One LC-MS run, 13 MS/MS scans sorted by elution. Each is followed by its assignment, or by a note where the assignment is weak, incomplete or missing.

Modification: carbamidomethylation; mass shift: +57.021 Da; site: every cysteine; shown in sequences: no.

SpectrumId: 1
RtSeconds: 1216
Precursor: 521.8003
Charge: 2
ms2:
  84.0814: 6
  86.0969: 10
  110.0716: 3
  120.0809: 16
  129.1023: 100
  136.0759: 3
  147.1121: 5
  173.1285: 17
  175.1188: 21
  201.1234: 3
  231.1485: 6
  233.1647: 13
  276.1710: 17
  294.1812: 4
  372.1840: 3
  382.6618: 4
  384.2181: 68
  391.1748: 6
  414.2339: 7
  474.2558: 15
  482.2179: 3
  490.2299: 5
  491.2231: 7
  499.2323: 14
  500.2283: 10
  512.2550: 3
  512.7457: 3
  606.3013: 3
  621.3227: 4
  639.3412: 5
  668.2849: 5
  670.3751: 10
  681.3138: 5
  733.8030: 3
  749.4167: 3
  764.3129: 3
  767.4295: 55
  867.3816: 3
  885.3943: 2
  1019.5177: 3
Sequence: FKPPVPTEK
Chance of being right: 0.75
Lower-ranked matches: another sequence or form - 0.25
Precursor neutral mass: 1041.586 Da
Ions assigned:
129.1023: y1-18
384.2181: y7^2+
767.4295: y7
276.1710: b2
120.0809: Imm-F
474.2558: y4
670.3751: y6
84.0814: Imm-K-17
147.1121: y1
294.1812: internal PPV
621.3227: internal PPVPTE
749.4167: y7-18

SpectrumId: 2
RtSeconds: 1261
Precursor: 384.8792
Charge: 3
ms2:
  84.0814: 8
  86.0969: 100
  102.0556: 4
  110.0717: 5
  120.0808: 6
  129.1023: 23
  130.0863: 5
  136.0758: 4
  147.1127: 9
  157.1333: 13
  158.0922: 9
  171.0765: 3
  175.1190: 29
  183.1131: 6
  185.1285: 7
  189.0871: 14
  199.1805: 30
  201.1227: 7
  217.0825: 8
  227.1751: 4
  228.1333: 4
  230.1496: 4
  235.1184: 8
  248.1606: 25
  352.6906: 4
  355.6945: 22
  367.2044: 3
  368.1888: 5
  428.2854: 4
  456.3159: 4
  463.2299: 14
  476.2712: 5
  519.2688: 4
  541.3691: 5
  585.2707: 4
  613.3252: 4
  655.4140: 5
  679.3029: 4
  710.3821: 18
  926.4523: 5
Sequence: IISEPHLDTK
Chance of being right: 0.95
Monoisotopic mass: 1151.6186 Da
Protein: Ig-like domain-containing protein (PSYICH_LOCUS13317, A0A9P0D3B4)
Taxon: Psylliodes chrysocephalus
Precursor neutral mass: 1151.616 Da
Ions assigned:
86.0969: Imm-L/I
199.1805: a2
248.1606: y2
129.1023: y1-18
355.6945: y6^2+
710.3821: y6
463.2299: internal PHLD
189.0871: internal SE-28
147.1127: y1
235.1184: internal PH
217.0825: internal SE
84.0814: Imm-K-17
201.1227: internal IS
183.1131: internal IS-18
130.0863: y1-17
110.0717: Imm-H
476.2712: y4
926.4523: y8
227.1751: b2
102.0556: Imm-E
613.3252: y5
230.1496: y2-18

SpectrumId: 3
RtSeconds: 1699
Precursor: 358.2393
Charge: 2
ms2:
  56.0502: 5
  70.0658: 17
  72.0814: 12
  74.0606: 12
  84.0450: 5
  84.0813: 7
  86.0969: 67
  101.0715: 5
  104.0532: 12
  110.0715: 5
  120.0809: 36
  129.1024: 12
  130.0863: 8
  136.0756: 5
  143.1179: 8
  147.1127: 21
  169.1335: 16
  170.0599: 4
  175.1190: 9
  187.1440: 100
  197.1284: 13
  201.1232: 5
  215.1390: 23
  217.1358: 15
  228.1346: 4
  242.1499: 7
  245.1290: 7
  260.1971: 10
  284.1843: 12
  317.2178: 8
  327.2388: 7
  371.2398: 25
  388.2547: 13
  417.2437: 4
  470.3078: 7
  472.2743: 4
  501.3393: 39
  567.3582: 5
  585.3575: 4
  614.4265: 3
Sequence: TLLAGIK
Chance of being right: 0.98
Monoisotopic mass: 714.4640 Da
Precursor neutral mass: 714.464 Da
Ions assigned:
187.1440: a2
86.0969: Imm-L/I
501.3393: y5
215.1390: b2
147.1127: y1
197.1284: b2-18
388.2547: y4
129.1024: y1-18
74.0606: a1
260.1971: y2
130.0863: y1-17
317.2178: y3
242.1499: internal LAG
84.0813: Imm-K-17
614.4265: y6

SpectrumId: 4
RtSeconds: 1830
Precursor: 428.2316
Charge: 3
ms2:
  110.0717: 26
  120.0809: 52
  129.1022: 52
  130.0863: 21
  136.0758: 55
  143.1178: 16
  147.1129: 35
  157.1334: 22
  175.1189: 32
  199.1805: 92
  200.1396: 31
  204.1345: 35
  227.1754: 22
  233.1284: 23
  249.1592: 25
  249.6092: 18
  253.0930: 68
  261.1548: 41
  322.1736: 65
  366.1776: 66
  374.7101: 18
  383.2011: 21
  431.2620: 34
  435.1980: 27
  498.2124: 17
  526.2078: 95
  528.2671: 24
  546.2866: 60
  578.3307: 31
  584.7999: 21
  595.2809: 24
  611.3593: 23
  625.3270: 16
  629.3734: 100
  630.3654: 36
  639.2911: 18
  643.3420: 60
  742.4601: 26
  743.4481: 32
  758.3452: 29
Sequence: none found
Precursor neutral mass: 1281.673 Da

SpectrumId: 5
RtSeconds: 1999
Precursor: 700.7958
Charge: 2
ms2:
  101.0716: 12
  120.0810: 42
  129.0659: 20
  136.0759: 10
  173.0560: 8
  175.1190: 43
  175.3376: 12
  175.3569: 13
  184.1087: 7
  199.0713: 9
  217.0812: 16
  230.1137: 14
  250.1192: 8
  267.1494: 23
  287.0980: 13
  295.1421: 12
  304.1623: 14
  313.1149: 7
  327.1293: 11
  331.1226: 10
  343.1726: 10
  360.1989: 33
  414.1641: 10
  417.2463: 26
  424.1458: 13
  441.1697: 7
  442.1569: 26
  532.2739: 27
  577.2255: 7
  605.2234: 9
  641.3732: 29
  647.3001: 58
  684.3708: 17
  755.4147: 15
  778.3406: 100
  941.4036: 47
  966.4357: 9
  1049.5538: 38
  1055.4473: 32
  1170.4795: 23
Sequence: no confident match
Precursor neutral mass: 1399.577 Da

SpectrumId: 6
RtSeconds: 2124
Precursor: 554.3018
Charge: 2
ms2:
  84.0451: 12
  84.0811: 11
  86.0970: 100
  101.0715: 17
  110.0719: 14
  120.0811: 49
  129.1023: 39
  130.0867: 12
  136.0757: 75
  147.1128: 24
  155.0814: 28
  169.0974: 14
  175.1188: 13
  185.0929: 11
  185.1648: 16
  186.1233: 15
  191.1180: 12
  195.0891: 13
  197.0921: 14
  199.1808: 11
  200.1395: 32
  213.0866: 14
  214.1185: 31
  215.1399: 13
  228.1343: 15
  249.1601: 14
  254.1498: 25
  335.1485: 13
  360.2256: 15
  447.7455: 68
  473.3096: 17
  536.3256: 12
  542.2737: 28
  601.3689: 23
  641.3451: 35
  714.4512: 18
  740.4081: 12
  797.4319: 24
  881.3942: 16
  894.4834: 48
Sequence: VNPGVVGFYR
Chance of being right: 0.98
Monoisotopic mass: 1106.5873 Da
Protein: Aminopeptidase (PSYICH_LOCUS6307, A0A9P0CRS8)
Taxon: Psylliodes chrysocephalus
Precursor neutral mass: 1106.589 Da
Ions assigned:
136.0757: Imm-Y
447.7455: y8^2+
120.0811: Imm-F
894.4834: y8
641.3451: y5
214.1185: b2
542.2737: y4
155.0814: internal PG
254.1498: internal PGV
797.4319: y7
186.1233: a2
197.0921: b2-17
175.1188: y1
740.4081: y6

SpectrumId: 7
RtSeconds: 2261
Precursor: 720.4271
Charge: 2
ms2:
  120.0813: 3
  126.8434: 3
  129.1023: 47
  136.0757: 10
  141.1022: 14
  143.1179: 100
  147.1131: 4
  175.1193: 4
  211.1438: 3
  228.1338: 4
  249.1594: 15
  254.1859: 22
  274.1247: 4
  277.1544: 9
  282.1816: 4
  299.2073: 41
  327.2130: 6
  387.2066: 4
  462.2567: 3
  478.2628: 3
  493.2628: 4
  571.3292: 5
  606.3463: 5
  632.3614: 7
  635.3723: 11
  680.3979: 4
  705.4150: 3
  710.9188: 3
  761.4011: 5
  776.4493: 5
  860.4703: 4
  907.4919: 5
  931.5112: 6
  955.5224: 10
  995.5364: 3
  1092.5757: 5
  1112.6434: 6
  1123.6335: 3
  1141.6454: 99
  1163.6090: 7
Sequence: no reliable match
Precursor neutral mass: 1438.840 Da

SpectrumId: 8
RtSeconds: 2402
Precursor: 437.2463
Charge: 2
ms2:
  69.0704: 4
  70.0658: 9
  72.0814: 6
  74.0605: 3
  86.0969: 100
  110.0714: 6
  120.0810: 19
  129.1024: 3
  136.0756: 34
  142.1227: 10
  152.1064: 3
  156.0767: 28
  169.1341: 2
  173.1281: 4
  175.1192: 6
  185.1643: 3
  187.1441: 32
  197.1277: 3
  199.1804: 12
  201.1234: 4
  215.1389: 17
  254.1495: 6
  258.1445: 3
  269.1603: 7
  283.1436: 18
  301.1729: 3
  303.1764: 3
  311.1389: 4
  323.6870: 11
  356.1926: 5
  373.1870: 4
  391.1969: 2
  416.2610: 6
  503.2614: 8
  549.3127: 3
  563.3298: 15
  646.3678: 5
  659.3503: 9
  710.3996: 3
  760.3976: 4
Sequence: LTGVAEQR
Chance of being right: 0.65
Lower-ranked matches: another sequence or form - 0.35
Precursor neutral mass: 872.478 Da
Ions assigned:
86.0969: Imm-L/I
187.1441: a2
215.1389: b2
659.3503: y6
503.2614: y4
254.1495: b3-18
72.0814: Imm-V
175.1192: y1
760.3976: y7
303.1764: y2
197.1277: b2-18
258.1445: internal TGV
74.0605: Imm-T

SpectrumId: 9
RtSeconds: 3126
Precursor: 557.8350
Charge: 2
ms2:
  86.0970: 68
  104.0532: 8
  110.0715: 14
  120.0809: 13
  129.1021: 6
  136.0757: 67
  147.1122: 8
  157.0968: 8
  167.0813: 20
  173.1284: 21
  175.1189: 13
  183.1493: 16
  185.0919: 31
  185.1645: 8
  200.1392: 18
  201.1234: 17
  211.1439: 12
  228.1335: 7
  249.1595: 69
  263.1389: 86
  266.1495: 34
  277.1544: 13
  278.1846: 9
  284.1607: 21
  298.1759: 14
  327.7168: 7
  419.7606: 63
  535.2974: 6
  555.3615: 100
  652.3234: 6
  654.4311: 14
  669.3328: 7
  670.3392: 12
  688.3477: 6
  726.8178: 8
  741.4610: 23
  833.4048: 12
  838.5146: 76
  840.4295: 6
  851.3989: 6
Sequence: LYPSVPLIGR
Chance of being right: 0.90
Monoisotopic mass: 1113.6546 Da
Protein: Cytochrome P450 (PSYICH_LOCUS1683, A0A9P0CKL4)
Taxon: Psylliodes chrysocephalus
Precursor neutral mass: 1113.655 Da
Ions assigned:
555.3615: y5
838.5146: y8
249.1595: a2
86.0970: Imm-L/I
136.0757: Imm-Y
419.7606: y8^2+
266.1495: internal PSV-18
185.0919: internal PS
741.4610: y7
284.1607: internal PSV
167.0813: internal PS-18
183.1493: internal PL-28
654.4311: y6
175.1189: y1
277.1544: b2
211.1439: internal PL
278.1846: y5^2+
157.0968: internal PS-28
327.7168: y6^2+

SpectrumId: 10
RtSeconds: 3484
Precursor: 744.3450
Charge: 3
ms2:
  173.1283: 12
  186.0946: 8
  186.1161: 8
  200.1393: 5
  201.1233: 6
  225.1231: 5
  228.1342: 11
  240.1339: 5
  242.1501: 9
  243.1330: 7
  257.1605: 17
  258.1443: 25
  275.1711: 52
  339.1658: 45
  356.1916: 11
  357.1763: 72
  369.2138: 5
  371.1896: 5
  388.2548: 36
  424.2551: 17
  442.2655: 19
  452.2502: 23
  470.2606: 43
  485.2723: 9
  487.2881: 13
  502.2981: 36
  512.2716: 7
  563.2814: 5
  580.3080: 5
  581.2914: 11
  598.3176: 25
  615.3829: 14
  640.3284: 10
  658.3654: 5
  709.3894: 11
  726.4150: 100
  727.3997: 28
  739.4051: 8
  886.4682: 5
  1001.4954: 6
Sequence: SLPATLDNECEDFVQTYTK
Chance of being right: 0.90
Monoisotopic mass: 2230.0100 Da
Protein: Pulmonary surfactant-associated protein B (PSYICH_LOCUS5570, A0A9P0CT77)
Taxon: Psylliodes chrysocephalus
Precursor neutral mass: 2230.013 Da
Ions assigned:
470.2606: b5
452.2502: b5-18
442.2655: a5
173.1283: a2
640.3284: y5
739.4051: y6
512.2716: y4
1001.4954: y8
201.1233: b2
886.4682: y7
369.2138: b4

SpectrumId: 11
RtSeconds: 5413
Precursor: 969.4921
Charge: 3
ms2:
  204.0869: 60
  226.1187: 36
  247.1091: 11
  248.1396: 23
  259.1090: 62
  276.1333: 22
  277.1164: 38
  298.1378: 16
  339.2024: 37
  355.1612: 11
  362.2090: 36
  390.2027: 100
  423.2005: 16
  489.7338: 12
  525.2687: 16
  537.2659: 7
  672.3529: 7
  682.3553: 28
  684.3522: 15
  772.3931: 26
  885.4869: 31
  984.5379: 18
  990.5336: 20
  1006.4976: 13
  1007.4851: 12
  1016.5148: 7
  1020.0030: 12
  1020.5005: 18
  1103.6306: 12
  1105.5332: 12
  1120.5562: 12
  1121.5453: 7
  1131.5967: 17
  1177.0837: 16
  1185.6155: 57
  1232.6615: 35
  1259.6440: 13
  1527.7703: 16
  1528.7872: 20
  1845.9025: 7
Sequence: [Acetyl]-SFIFPQLWANNSNITFVLNSSHLSK
Chance of being right: 0.90
Monoisotopic mass: 2905.4763 Da
Protein: Methyltransferase type 11 domain-containing protein (PSYICH_LOCUS8638, A0A9P0CXM4)
Taxon: Psylliodes chrysocephalus
Precursor neutral mass: 2905.454 Da
Ions assigned:
390.2027: b3
259.1090: b2-18
1185.6155: y21^2+
277.1164: b2
339.2024: internal PQL
226.1187: internal PQ
362.2090: a3
1232.6615: y11
885.4869: y8
772.3931: y7
1528.7872: y14-18
984.5379: y9
1131.5967: y10
1177.0837: y21-17^2+
1016.5148: y18^2+
537.2659: b4

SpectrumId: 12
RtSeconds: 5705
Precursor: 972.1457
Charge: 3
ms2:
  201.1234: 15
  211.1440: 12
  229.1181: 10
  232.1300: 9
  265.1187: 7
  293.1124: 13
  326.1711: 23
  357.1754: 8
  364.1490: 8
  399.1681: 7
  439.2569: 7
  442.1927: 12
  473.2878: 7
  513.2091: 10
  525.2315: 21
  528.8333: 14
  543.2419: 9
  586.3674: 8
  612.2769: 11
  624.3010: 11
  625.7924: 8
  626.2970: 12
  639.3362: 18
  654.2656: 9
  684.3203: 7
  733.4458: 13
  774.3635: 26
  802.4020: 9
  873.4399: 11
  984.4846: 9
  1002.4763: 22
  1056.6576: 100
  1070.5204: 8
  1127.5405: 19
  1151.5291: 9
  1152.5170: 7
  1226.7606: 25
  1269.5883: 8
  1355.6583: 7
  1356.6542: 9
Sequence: none found
Precursor neutral mass: 2913.415 Da

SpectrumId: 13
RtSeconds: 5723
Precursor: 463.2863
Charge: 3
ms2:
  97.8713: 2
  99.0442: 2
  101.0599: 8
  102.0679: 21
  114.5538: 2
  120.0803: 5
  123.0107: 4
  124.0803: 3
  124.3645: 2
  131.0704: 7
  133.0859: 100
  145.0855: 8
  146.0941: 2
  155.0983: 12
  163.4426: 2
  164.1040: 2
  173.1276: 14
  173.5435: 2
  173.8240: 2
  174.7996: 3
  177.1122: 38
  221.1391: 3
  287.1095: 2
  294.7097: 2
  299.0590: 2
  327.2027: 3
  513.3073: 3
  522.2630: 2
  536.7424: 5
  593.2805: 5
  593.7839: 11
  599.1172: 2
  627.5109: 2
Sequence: unknown
Precursor neutral mass: 1386.837 Da

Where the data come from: Derived from Psylliodes chrysocephalus. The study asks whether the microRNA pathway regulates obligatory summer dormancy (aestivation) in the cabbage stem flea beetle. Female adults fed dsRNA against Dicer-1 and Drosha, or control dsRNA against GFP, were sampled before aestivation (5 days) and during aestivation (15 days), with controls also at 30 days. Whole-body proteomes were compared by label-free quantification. Sample details: material: whole body, adult females (pool of 4). Digestion was done with trypsin. Peptides were fragmented with HCD and the spectra were recorded on Q Exactive.